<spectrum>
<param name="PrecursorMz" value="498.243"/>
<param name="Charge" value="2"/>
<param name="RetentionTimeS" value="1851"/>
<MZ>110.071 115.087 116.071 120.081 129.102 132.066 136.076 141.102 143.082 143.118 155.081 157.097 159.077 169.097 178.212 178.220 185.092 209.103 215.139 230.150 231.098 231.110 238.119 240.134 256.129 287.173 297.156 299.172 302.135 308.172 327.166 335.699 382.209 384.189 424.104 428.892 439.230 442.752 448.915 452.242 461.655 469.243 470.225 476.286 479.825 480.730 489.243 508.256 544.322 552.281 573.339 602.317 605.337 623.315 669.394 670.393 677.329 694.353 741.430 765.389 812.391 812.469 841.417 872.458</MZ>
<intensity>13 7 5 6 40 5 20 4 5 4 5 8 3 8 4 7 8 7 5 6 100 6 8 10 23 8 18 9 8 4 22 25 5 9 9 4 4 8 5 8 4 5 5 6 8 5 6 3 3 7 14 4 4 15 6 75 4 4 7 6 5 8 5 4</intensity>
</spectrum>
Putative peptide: AAPAQSPAAPD
Certainty: 0.99
Modifications: none
Molecular formula: C42H66N12O16
Matched intensity: 39%
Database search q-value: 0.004
From protein: Serine beta-lactamase-like protein LACTB, mitochondrial (LACTB, P83111)
Taxon: Homo sapiens
Neutral mass: 994.471 Da
Order not fixed by the main ion series: A4-Q5, P10-D11
Peaks accounted for:
115.087 a2
143.082 b2
231.098 y2
238.119 SPA-H2O internal
240.134 b3
256.129 SPA internal
297.156 PAQ internal
302.135 y3
327.166 SPAA internal
384.189 PAQS internal
439.230 b5
470.225 y5
489.243 precursor-H2O++
508.256 b6-H2O
552.281 PAQSPA internal
623.315 b7
677.329 b8-NH3
694.353 b8
765.389 b9

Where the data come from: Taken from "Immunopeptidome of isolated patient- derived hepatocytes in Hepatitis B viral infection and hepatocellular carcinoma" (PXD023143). Source species: Homo sapiens. Conditions of this sample: extract: HLA-I bound peptides (immunoprecipitation). Peptides analyzed as is, no protease digest. Recorded with HCD fragmentation (instrument: Orbitrap Fusion Lumos).